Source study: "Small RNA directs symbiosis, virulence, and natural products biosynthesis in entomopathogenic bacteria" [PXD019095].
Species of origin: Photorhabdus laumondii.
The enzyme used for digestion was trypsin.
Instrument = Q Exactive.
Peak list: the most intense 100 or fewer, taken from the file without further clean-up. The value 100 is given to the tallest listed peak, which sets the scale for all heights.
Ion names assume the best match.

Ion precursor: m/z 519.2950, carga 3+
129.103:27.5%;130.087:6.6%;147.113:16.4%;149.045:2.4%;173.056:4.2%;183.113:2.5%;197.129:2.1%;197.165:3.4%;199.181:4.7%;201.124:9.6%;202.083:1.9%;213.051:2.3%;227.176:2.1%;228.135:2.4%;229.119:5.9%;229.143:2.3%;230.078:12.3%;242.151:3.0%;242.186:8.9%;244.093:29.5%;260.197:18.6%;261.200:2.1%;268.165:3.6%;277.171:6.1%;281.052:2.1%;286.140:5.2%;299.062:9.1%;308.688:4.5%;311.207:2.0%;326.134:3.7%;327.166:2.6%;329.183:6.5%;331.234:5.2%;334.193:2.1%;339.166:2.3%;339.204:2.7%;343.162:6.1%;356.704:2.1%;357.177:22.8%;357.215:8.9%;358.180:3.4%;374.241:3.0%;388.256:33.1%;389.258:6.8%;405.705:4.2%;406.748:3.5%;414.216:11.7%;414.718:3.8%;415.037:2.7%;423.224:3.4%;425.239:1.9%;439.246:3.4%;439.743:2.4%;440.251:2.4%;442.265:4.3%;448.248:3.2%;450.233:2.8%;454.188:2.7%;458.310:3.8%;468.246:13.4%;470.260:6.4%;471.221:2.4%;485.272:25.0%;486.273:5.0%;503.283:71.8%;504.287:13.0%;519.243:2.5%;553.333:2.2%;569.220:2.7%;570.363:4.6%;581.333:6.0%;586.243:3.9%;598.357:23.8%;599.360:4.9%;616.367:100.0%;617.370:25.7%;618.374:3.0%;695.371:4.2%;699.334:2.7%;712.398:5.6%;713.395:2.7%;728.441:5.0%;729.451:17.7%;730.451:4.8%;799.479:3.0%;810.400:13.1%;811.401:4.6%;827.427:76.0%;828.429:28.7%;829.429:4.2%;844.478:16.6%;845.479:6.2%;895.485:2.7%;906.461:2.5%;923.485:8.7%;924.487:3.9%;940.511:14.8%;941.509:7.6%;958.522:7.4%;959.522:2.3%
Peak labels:
147.113  y1
260.197  y2
331.234  y3
388.256  y4
503.283  y5
616.367  y6
308.688  y6 2+
729.451  y7
844.478  y8
958.522  y9
242.186  b2
357.215  b3
485.272  b4
598.357  b5
712.398  b6
356.704  b6 2+
827.427  b7
414.216  b7 2+
940.511  b8
129.103  y1-H2O
130.087  y1-NH3
339.204  b3-H2O
468.246  b4-NH3
581.333  b5-NH3
695.371  b6-NH3
810.400  b7-NH3
405.705  b7-NH3 2+
923.485  b8-NH3
570.363  a5
173.056  internal DG
199.181  internal LL-CO
201.124  internal LD-CO
202.083  internal ND-CO
227.176  internal LL
228.135  internal LN
229.119  internal LD
230.078  internal ND
242.151  internal QL
244.093  internal DQ
286.140  internal LDG
343.162  internal LND
357.177  internal LDQ
470.260  internal LDQL
471.221  internal DQLN
261.200  y2 isotope
358.180  internal LDQ isotope
389.258  y4 isotope
414.718  b7 2+ isotope
486.273  b4 isotope
504.287  y5 isotope
599.360  b5 isotope
617.370  y6 isotope
618.374  y6 2nd isotope
713.395  b6 isotope
730.451  y7 isotope
811.401  b7-NH3 isotope
828.429  b7 isotope
829.429  b7 2nd isotope
845.479  y8 isotope
924.487  b8-NH3 isotope
941.509  b8 isotope
959.522  y9 isotope
Suggested sequence: KLDQLNDLLDGALK [99%]
Modifications: none
Formula: C68H118N18O23
Theoretical neutral mass: 1554.8617 Da
Error: +0.9 ppm
Intensity explained: 87%
Cleavages seen: 12 of 13
Protein match: Oxidative stress defense protein (GPY51_07590, A0A6L9JLV2)
Measured neutral mass: 1554.863 Da
Order taken from the database: K1-L2